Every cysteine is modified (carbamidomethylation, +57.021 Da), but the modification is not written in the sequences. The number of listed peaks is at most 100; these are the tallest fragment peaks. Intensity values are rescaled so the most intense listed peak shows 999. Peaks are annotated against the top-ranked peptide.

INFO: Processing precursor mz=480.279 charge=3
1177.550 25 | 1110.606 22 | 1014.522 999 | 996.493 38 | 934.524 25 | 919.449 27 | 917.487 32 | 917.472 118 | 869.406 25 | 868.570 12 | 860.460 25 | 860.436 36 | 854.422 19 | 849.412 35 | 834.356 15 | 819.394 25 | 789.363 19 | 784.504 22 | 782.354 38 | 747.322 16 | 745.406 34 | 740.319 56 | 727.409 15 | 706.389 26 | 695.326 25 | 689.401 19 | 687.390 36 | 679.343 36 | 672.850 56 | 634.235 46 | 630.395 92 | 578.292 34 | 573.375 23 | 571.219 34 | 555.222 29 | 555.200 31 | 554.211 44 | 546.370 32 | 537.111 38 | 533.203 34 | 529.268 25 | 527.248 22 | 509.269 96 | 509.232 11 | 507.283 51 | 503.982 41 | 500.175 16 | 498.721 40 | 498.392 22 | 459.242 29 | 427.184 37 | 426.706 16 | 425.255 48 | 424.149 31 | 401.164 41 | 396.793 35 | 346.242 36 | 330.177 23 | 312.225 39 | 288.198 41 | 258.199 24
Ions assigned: {"b3": 312.225, "y3": 346.242, "internal DDGL": 401.164, "y9++": 459.242, "y5": 573.375, "y6": 630.395, "y7-H2O": 727.409, "y7": 745.406, "y8": 860.436, "y9": 917.472, "y10-H2O": 996.493, "y10": 1014.522}
Call: VVIIPGDDGLNAKK
Probability: 99%
Monoisotopic mass: 1437.8191 Da | Bonds covered: 8 of 13 | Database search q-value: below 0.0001 | Species: Flavobacterium johnsoniae

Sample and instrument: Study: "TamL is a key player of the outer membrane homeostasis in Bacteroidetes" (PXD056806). Material from Flavobacterium johnsoniae was analysed. Conditions of this sample: medium: CYE medium. Proteins were cut into peptides with trypsin. The instrument was timsTOF Pro.